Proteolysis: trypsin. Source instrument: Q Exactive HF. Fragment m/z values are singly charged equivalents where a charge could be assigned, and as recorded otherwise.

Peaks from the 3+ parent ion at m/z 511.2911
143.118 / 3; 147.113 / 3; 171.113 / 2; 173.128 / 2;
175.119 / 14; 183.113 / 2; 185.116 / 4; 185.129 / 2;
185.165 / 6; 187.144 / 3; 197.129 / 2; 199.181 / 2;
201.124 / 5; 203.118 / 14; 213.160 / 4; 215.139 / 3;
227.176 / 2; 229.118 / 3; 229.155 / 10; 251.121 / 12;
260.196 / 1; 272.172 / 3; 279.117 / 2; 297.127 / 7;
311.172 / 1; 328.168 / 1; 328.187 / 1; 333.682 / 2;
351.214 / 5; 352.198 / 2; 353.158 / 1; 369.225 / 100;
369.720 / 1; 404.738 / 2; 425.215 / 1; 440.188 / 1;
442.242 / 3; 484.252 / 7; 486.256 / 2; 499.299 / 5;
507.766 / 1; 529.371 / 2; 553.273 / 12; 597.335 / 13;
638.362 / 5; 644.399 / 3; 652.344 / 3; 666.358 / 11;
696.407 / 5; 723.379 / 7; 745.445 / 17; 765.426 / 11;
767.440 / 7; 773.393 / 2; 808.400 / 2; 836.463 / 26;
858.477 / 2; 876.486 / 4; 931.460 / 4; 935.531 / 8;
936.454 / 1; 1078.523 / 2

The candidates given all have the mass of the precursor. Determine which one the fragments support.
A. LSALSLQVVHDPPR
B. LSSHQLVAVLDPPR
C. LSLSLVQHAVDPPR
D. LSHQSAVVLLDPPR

Answer: B
Tally of matched b and y ions: 6 for A, 16 for B, 6 for C and 10 for D.

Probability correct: 99%
Annotation:
ion	m/z
y3	369.225
b8	836.463
y1	175.119
y5	597.335
b5	553.273
b6	666.358
b7	765.426
b9	935.531
y7	767.440
y4	484.252
int(LV-CO)	185.165
b2	201.124
a6	638.362
y6	696.407
y3-H2O	351.214
y3 2+	185.116
int(LV)	213.160
int(VA-CO)	143.118
int(LD)	229.118
y2	272.172
y3-NH3	352.198
a2	173.128
int(VA)	171.113
b2-H2O	183.113
b6 2+	333.682
int(SSHQ)	440.188
b4	425.215
int(SHQ)	353.158
int(VLD)	328.187